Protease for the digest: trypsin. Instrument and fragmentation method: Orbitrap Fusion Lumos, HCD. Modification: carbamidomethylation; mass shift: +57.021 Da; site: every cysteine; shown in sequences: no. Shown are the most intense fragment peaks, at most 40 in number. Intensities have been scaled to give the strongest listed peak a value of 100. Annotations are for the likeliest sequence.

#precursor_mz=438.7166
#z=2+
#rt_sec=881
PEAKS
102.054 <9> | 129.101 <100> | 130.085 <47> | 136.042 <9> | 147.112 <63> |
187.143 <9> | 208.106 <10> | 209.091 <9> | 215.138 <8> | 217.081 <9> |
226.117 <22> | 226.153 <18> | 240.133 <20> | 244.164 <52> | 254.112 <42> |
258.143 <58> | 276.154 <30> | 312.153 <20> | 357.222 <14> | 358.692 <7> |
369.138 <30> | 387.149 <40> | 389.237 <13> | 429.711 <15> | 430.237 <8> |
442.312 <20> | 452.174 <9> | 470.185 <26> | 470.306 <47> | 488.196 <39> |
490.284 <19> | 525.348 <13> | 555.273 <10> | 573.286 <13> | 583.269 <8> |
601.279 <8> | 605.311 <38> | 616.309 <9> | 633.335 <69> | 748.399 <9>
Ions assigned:
147.112	y1
276.154	y2
389.237	y3
490.284	y4
605.311	y5
387.149	b3
488.196	b4
601.279	b5
130.085	y1-NH3
258.143	y2-H2O
254.112	b2-H2O
369.138	b3-H2O
470.185	b4-H2O
583.269	b5-H2O
129.101	a1
573.286	a5
429.711	p-H2O^2+
187.143	int(TL-CO)
215.138	int(TL)
217.081	int(DT)
102.054	imm. E
Rank 1: [Formyl]-KDDTLEK (75%)
Neutral mass: 875.419 Da